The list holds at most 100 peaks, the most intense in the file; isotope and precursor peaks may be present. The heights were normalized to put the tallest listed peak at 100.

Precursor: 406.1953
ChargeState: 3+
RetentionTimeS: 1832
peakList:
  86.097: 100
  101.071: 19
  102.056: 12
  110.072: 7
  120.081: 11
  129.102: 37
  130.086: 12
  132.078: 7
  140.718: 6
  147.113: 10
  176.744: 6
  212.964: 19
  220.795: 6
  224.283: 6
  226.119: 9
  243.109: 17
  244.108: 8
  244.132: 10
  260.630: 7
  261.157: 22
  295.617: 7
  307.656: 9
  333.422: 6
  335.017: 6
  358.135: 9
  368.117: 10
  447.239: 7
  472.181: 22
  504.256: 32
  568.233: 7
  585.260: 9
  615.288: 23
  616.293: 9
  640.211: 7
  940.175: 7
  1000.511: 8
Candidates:
1. NQDNLQGWNK: firm
Molecular formula: C51H77N17O18 | Calculated monoisotopic mass: 1215.5632 Da | Cleavages seen: 8 of 9 | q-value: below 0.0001 | Taxon: Bos taurus | Order taken from the database: N1-Q2
Peak assignments: [(86.097, "immonium L/I"), (101.071, "immonium Q"), (129.102, "y_1-H2O"), (130.086, "y_1-NH3"), (147.113, "y_1"), (243.109, "b_2"), (244.108, "internal GW"), (244.132, "y_2-NH3"), (261.157, "y_2"), (358.135, "b_3"), (447.239, "y_3"), (472.181, "b_4"), (504.256, "y_4"), (568.233, "b_5-NH3"), (585.260, "b_5"), (615.288, "y_5-NH3"), (616.293, "y_5-NH3 iso1")]

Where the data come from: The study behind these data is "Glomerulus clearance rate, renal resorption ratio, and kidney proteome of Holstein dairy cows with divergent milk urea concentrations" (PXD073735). The material is from Bos taurus. Sample conditions: strain: German Holstein; material: kidney cortex and medulla; medium: total mixed ration, 15% crude protein. Cleavage enzyme: trypsin. Instrument = Q Exactive HF.